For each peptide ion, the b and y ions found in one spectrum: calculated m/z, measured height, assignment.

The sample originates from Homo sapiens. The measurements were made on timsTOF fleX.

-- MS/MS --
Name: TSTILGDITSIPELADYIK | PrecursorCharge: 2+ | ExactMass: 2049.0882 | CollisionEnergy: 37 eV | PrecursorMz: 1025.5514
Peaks
260.197:55.7% [y2]
290.135:92.7% [b3]
403.219:100.0% [b4]
423.260:50.0% [y3]
516.303:26.6% [b5]
573.324:32.3% [b6]
609.324:62.9% [y5]
688.351:8.1% [b7]
722.408:45.2% [y6]
801.435:68.6% [b8]
902.483:24.2% [b9]
948.504:53.2% [y8]
1061.588:21.0% [y9]
1102.599:8.9% [b11]
1148.620:53.2% [y10]
1199.652:7.3% [b12]
1249.667:19.4% [y11]
1534.800:22.6% [y14]
1627.843:31.4% [b16]

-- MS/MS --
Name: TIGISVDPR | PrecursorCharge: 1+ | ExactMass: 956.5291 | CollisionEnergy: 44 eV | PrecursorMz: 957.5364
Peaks
272.160:59.7% [b3]
272.172:100.0% [y2]
387.199:42.5% [y3]
573.299:42.5% [y5]
686.372:41.7% [b7]

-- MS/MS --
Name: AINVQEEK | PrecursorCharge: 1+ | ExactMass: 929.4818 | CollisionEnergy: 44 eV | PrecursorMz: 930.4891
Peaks
405.198:46.9% [y3]
526.298:100.0% [b5]
533.257:96.9% [y4]
632.325:59.4% [y5]
655.341:51.6% [b6]
746.368:48.4% [y6]
784.384:98.4% [b7]

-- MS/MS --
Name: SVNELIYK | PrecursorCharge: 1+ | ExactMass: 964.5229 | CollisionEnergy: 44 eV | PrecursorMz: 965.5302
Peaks
301.151:71.8% [b3]
423.260:68.0% [y3]
430.193:74.4% [b4]
536.344:59.0% [y4]
543.277:74.4% [b5]
656.361:100.0% [b6]
665.387:92.3% [y5]
779.430:68.0% [y6]
819.425:28.2% [b7]

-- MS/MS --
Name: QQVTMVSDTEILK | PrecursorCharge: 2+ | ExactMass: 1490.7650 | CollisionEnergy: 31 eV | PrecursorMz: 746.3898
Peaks
257.124:37.8% [b2]
356.193:81.1% [b3]
457.241:38.9% [b4]
588.281:48.9% [b5]
603.371:26.7% [y5]
718.398:30.0% [y6]
805.430:60.0% [y7]
904.499:45.6% [y8]
1035.539:64.5% [y9]
1136.587:45.6% [y10]
1235.655:100.0% [y11]

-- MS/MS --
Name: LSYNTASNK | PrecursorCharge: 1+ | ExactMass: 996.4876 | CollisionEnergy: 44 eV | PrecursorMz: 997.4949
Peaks
348.188:24.8% [y3]
419.225:100.0% [y4]
579.277:47.6% [b5]
634.315:44.8% [y6]
797.379:53.3% [y7]
851.389:60.9% [b8]